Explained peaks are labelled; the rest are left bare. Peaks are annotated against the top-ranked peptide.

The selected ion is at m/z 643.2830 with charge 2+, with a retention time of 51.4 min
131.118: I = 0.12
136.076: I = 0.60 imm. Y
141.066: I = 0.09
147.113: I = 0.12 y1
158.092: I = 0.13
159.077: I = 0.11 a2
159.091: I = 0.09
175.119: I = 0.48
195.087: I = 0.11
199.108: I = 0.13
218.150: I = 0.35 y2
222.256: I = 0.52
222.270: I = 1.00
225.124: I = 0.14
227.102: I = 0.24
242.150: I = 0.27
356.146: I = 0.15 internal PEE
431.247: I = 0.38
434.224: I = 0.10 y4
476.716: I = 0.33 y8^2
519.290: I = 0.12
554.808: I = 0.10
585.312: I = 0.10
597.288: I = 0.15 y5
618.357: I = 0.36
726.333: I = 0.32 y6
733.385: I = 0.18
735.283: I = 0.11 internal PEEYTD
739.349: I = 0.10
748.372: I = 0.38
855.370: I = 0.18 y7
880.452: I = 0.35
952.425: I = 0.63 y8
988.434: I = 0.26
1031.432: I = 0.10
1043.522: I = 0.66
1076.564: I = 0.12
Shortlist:
* ADFPEEYTDAK [confident]
PTMs: none
Elemental formula: C57H80N12O22
Calculated monoisotopic mass: 1284.5510 Da
Precursor mass error: +0.3 ppm
Share of listed intensity explained: 33%
Bonds covered: 7 of 10
Protein: YTH domain-containing family protein (KK1_021097, A0A151UBY2)
Location: 441-451
Organism: Cajanus cajan
Precursor neutral mass: 1284.551 Da

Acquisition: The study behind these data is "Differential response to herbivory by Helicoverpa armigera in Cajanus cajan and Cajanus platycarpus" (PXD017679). Origin (species): Cajanus cajan. Sample details: material: leaf. Protein cleavage by trypsin. The instrument was Q Exactive HF.